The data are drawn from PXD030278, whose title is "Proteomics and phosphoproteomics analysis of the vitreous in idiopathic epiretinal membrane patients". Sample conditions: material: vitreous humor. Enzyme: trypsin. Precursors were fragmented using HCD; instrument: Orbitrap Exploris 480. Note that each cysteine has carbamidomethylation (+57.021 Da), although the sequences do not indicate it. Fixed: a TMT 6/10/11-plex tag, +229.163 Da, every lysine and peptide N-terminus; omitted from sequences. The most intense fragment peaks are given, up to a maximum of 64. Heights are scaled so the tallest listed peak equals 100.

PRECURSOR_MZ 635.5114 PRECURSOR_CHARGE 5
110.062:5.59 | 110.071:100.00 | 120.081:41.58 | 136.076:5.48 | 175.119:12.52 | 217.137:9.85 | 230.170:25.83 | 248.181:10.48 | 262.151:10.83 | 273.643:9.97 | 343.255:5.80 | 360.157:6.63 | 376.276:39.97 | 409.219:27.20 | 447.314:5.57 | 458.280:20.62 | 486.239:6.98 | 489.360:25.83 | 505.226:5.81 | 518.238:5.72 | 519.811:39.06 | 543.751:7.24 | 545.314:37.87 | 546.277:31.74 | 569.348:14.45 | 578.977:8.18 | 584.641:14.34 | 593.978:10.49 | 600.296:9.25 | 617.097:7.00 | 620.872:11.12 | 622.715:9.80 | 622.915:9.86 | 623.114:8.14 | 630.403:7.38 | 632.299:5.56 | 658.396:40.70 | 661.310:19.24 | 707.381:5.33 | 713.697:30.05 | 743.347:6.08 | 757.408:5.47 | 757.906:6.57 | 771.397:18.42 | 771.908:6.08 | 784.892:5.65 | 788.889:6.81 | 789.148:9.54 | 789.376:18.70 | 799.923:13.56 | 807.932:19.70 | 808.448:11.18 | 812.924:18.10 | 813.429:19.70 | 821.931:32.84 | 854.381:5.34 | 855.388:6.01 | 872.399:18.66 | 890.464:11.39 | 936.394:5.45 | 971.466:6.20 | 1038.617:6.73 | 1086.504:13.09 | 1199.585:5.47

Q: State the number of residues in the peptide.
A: 24 residues long.

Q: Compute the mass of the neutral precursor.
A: That works out to 3172.521 Da: (m/z − 1.00728) × 5.

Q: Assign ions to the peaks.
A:
m/z 175.119: y1 +R
m/z 262.151: y2 +S
m/z 409.219: y3 +F
m/z 546.277: y4 +H
m/z 273.643: y4(2+)
m/z 661.310: y5 +D
m/z 789.376: y6 +Q
m/z 936.394: y7 +M[Oxidation]
m/z 518.238: y8(2+) +V
m/z 632.299: y10(2+) +LD
m/z 343.255: b1 +I
m/z 458.280: b2 +D
m/z 545.314: b3 +S
m/z 658.396: b4 +L
m/z 707.381: b10(2+)
m/z 821.931: b12(2+) +QT
m/z 890.464: b13(2+) +H
m/z 593.978: b13(3+)
m/z 713.697: b16(3+) +MLD
m/z 971.466: b22(3+)
m/z 872.399: y7-64
m/z 486.239: y8-64(2+)
m/z 1086.504: y9-64
m/z 1199.585: y10-64
m/z 600.296: y10-64(2+)
m/z 812.924: b12-18(2+)
m/z 813.429: b12-17(2+)
m/z 630.403: a4
m/z 622.715: precursor-64(5+)
m/z 360.157: int(MLD)
m/z 110.071: H immonium
m/z 120.081: F immonium
m/z 230.170: whole tag
m/z 622.915: precursor-64(5+) iso1
m/z 623.114: precursor-64(5+) iso2

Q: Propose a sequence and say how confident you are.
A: IDSLLENDRQQTHMLDVM[Oxidation]QDHFSR
Confidence: 95%

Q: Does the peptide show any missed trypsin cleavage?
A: The sequence shows 1: after R9.

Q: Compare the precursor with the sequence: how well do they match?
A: The calculated value is m/z 635.5119, and the resulting error is -0.8 ppm.